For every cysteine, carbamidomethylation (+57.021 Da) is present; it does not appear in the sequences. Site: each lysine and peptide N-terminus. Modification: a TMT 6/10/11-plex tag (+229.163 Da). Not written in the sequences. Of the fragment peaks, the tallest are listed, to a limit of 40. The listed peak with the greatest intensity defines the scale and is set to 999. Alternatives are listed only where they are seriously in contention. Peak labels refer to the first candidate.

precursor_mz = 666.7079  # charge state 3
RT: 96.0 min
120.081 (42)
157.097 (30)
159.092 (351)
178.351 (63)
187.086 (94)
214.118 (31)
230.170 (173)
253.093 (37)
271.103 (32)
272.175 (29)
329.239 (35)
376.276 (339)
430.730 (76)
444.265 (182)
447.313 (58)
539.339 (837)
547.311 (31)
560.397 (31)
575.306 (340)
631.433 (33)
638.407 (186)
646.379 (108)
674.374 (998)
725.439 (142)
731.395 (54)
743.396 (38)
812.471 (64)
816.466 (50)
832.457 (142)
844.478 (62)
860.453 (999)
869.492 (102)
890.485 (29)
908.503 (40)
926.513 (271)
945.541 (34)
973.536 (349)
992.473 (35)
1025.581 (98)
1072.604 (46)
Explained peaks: 157.097: int(VG) | 159.092: Imm-W | 214.118: int(VGG) | 230.170: tag ion | 329.239: b1 | 376.276: y1 | 444.265: b2 | 539.339: y2 | 547.311: a3 | 575.306: b3 | 638.407: y3 | 646.379: a4 | 674.374: b4 | 725.439: y4 | 812.471: y5 | 832.457: a5 | 860.453: b5 | 869.492: y6 | 908.503: y7-H2O | 926.513: y7 | 945.541: a6 | 973.536: b6 | 1025.581: y8 | 1072.604: b7
Rank 1: VDMVWIVGGSSVYK - confident, 99%
Calculated mass: 1997.1062 Da
Backbone bonds with an ion: 13 of 13
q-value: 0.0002
Species: Homo sapiens
Neutral mass: 1997.102 Da
Order not fixed by the main ion series: none

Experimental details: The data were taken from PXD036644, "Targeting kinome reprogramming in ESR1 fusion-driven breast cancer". Organisms in this study: Homo sapiens and Mus musculus. Sample details: material: patient-derived xenograft tumor; clinical group: ER-positive breast cancer; fraction: 05. Protease used: trypsin. Data were collected with HCD fragmentation on LTQ Orbitrap.